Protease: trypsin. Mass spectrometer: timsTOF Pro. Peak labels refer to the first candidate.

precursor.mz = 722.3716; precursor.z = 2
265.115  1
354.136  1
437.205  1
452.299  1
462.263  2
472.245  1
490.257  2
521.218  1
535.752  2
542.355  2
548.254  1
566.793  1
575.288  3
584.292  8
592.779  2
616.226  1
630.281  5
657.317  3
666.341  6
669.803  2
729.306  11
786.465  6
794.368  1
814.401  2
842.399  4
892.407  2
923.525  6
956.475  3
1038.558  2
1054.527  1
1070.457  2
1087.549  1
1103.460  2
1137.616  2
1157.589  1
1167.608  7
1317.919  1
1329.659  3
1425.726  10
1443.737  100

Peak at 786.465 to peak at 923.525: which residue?
A residue mass of 137.059, that of histidine (H), matches the observed gap of 137.060.

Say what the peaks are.
- 462.263: y8^2+
- 472.245: y4-NH3
- 521.218: b4
- 535.752: b9^2+
- 575.288: y10-H2O^2+
- 584.292: y10^2+
- 592.779: b10^2+
- 657.317: y11-NH3^2+
- 729.306: b6
- 786.465: y7
- 814.401: a7
- 842.399: b7
- 923.525: y8
- 1038.558: y9
- 1167.608: y10
- 1443.737: precursor

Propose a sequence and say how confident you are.
1) LYEDHALLDNLK - 99%